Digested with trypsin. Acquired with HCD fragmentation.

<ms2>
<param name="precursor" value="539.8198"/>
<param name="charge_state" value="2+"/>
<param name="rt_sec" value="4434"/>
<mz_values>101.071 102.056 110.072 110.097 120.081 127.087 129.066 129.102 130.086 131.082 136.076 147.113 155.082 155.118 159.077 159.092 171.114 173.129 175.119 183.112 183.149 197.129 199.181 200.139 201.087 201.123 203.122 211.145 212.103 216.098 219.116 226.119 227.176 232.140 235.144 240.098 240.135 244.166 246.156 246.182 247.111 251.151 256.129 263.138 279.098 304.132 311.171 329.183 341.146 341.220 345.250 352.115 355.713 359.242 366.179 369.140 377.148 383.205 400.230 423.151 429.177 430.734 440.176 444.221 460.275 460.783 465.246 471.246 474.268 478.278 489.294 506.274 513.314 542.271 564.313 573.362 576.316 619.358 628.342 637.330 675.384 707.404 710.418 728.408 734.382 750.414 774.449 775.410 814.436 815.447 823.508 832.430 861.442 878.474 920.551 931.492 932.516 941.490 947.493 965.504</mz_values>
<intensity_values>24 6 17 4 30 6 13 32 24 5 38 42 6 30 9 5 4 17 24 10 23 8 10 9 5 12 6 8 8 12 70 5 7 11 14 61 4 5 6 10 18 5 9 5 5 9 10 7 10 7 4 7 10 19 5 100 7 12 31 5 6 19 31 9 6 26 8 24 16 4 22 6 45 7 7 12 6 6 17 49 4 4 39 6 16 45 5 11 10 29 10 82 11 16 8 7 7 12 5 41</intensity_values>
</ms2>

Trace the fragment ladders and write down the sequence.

The precursor's neutral mass is 1077.625 Da, given m/z 539.8198 and charge 2+.

With water plus a proton (19.018) as the starting point, the y ladder from the C-terminus reads:
y1 147.113: +128.095 = K
y2 246.182: +99.069 = V
y3 345.250: +99.068 = V
y4 460.275: +115.025 = D
y5 573.362: +113.087 = L/I
y6 710.418: +137.056 = H
y7 823.508: +113.090 = L/I
y8 920.551: +97.043 = P
How far from the last y ion to MH+? 158.08 = a gap that could be A + S, or G + T

b series, read from the N-terminus, beginning at a proton (1.007):
b2 159.077: +158.070 = a gap that could be A + S, or G + T
b3 256.129: +97.052 = P
b5 506.274: +250.145 = a gap that could be H + L/I
b6 619.358: +113.084 = L/I
b7 734.382: +115.024 = D
b9 932.516: +198.134 = a gap consistent with V + V
The last b ion falls 128.11 short of MH+ minus water, which corresponds to K

That gives <gap 158.070>PLHLDVVK; these steps do not settle the rest. Any L could be I.

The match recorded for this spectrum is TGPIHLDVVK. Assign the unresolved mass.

158.070: TG, 158.069 by calculation
The whole peptide comes to 1077.618 Da, against 1077.625 measured.

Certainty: 0.99
Annotated peaks: 147.113 is y1; 710.418 is y6; 129.102 is y1-18; 815.447 is b8-18; 460.783 is y8(2+); 130.086 is y1-17; 489.294 is y9(2+); 110.072 is H immonium; 734.382 is b7; 573.362 is y5; 823.508 is y7; 355.713 is y6(2+); 246.182 is y2; 256.129 is b3; 159.077 is b2; 920.551 is y8; 932.516 is b9; 460.275 is y4; 506.274 is b5; 619.358 is b6; 131.082 is a2; 345.250 is y3; 478.278 is a5